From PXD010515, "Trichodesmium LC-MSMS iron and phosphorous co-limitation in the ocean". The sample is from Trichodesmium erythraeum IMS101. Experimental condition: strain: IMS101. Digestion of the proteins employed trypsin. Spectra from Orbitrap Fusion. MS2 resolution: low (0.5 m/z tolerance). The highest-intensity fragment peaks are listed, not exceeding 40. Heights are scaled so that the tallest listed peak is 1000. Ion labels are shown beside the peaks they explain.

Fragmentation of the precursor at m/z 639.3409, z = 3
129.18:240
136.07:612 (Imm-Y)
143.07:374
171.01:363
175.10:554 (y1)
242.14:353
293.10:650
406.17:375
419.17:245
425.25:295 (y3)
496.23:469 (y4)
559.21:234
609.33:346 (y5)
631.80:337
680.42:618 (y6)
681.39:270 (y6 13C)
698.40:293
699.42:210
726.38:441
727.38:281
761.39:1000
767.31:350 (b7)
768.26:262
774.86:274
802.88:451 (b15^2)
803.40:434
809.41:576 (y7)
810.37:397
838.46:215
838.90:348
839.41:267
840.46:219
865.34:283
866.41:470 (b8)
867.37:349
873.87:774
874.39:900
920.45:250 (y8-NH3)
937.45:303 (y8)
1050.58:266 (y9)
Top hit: KYSEAMGVLQEALAIHR (confidence 99%)
Modified residues: none | Elemental formula: C84H138N24O25S | Calculated monoisotopic mass: 1914.9986 Da | Bonds covered: 10 of 16 | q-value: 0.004 | Species: Trichodesmium erythraeum | Measured neutral mass: 1915.001 Da | Order taken from the database: K1-G7